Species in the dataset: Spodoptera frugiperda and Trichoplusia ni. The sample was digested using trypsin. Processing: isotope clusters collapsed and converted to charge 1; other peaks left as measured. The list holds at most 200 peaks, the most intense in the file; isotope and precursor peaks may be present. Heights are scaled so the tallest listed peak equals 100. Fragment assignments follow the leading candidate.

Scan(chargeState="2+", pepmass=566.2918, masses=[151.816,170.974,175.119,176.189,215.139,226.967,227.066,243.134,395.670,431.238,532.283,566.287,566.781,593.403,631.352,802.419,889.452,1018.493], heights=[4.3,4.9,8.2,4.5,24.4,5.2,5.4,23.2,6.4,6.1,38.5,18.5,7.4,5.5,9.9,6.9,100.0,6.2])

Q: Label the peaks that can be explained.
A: y1 = 175.119; a2 = 215.139; b2 = 243.134; y4 = 431.238; y5 = 532.283; y6 = 631.352; y8 = 802.419; y9 = 889.452; y10 = 1018.493

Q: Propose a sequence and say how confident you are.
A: LESGNVTGAQR - 99%

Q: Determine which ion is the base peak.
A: Ion: y9. m/z: 889.452. Corresponds to the last 9 residues (SGNVTGAQR), charge 1+.